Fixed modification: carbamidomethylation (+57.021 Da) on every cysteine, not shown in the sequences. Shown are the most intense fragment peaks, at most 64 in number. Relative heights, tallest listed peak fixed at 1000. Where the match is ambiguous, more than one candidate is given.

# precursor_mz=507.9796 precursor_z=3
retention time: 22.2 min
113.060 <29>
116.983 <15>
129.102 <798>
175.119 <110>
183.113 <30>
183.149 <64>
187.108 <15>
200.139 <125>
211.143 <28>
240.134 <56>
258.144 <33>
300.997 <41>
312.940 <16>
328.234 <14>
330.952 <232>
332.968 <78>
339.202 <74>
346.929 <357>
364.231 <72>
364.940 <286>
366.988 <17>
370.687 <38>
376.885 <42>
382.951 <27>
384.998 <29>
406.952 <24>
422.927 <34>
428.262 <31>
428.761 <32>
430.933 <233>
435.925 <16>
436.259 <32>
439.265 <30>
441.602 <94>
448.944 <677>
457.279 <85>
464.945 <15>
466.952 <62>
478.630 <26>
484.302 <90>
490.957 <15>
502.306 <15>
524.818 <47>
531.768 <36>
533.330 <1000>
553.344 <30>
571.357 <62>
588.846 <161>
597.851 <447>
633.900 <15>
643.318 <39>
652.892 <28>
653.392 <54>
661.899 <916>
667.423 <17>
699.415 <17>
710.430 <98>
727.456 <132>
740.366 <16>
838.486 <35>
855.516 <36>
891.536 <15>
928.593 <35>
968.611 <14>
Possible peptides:
- AKKEPIQPSVLRR, 0.99
Modified residues: none
Error: +1.2 ppm
Species: Homo sapiens
Order not shown by the fragments: P5-I6, P8-R12
Annotation: {"175.119": "y(1)", "183.113": "b(2)-NH3", "183.149": "int PI-CO", "187.108": "int SV", "200.139": "b(2)", "211.143": "int PI", "240.134": "int KE-H2O", "258.144": "int KE", "328.234": "b(3)", "339.202": "int PIQ", "364.231": "y(6) 2+", "428.262": "y(7) 2+", "428.761": "y(7) 2+ M+1", "436.259": "int PIQP", "439.265": "b(4)-H2O", "441.602": "y(11) 3+", "457.279": "b(4)", "484.302": "y(12) 3+", "502.306": "prec-NH3 3+", "524.818": "y(9)-NH3 2+", "533.330": "y(9) 2+", "553.344": "int PSVLR", "588.846": "y(10)-H2O 2+", "597.851": "y(10) 2+", "652.892": "y(11)-H2O 2+", "653.392": "y(11)-NH3 2+", "661.899": "y(11) 2+", "710.430": "y(6)-NH3", "727.456": "y(6)", "838.486": "y(7)-NH3", "855.516": "y(7)"}

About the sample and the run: The analysed material came from Homo sapiens. Peptide fragmentation: HCD.